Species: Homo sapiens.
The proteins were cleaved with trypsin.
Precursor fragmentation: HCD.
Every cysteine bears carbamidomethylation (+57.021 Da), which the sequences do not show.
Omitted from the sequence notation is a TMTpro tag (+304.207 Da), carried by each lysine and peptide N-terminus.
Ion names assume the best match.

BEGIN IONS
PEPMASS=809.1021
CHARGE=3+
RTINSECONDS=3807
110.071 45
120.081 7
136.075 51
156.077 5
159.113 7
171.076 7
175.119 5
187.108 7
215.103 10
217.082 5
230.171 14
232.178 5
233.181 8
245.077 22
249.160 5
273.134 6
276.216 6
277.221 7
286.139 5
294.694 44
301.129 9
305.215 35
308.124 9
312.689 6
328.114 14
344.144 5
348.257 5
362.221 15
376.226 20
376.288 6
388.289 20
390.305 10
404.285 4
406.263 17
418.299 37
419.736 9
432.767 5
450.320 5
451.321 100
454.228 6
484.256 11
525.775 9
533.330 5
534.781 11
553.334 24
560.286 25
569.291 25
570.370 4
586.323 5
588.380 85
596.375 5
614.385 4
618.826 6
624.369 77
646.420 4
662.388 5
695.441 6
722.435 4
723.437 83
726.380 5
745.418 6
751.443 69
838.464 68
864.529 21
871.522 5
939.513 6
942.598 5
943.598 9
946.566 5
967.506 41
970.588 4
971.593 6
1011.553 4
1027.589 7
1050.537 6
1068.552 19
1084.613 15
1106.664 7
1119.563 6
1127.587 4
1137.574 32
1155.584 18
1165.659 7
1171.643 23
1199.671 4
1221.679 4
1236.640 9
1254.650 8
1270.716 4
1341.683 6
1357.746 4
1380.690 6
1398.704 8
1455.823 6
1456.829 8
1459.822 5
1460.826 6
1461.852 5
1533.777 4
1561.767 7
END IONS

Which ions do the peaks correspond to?
451.32 y1, 588.38 y2, 723.44 b4, 624.37 b3, 751.44 y3, 838.46 b5, 136.08 immonium Y, 110.07 immonium H, 294.69 y2++, 967.51 b6, 305.22 cleaved tag, 1137.57 b8-H2O, 553.33 b2, 1171.64 y7, 245.08 int. DE, 864.53 y4, 376.23 y3++, 1068.55 b7, 1155.58 b8, 406.26 b1, 1084.61 y6, 215.10 int. VD, 1236.64 b9-H2O, 301.13 int. YH, 308.12 int. SGY, 1254.65 b9, 1398.70 b11, 159.11 int. SV-CO, 1027.59 y5, 120.08 immonium F, 187.11 int. SV, 1561.77 b12, 1050.54 b7-H2O, 695.44 a4, 1341.68 b10, 273.13 int. YH-CO, 939.51 a6, 1380.69 b11-H2O, 586.32 y7++, 344.14 int. VDE, 217.08 int. DE-CO, 432.77 y4++, 596.38 a3, 286.14 int. AVD, 1533.78 a12, 570.37 y2-H2O, 1357.75 y9, 1270.72 y8, 1127.59 a8

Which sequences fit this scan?
- TFAVDETSVSGYIYHK (99%)

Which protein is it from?
Regulator of nonsense transcripts 1 (UPF1, Q92900), residues 440 to 455.

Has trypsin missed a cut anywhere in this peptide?
No site was missed.

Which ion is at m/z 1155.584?
The ion observed at m/z 1155.584 is b8. It represents the first 8 residues (TFAVDETS), charge 1+.